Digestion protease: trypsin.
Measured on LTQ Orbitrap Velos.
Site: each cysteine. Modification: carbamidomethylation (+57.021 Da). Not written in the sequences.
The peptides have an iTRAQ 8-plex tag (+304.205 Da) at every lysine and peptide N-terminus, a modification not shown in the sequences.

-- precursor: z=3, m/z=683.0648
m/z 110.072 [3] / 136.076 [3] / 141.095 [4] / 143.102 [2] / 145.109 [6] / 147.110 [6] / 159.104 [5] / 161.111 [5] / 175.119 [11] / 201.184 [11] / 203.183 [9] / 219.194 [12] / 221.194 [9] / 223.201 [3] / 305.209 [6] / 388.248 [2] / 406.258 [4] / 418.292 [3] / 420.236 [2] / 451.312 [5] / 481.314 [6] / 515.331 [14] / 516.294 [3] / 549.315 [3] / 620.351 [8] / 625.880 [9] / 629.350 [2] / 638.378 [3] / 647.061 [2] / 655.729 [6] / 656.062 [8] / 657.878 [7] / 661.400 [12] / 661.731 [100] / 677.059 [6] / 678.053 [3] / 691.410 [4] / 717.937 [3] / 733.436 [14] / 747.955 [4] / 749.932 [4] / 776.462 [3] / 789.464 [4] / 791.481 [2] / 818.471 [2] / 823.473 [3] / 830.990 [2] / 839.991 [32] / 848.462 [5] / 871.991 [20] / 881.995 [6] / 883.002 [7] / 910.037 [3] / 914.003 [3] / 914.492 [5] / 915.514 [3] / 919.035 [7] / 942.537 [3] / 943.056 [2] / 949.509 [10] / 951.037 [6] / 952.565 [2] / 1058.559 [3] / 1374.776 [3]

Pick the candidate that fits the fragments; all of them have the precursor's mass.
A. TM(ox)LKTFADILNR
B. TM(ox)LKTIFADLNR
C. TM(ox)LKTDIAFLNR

Best fit: C

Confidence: 0.99
Peak labels:
| m/z | ion |
|---|---|
| 175.119 | y1 |
| 406.258 | b1 |
| 549.315 | y4 |
| 620.351 | y5 |
| 638.378 | a3 |
| 657.878 | b6++ |
| 661.731 | p-CH4SO+++ |
| 677.059 | p-H2O+++ |
| 691.410 | y9++ |
| 733.436 | y6 |
| 747.955 | y10++ |
| 749.932 | b8++ |
| 823.473 | b9++ |
| 848.462 | y7 |
| 949.509 | y8 |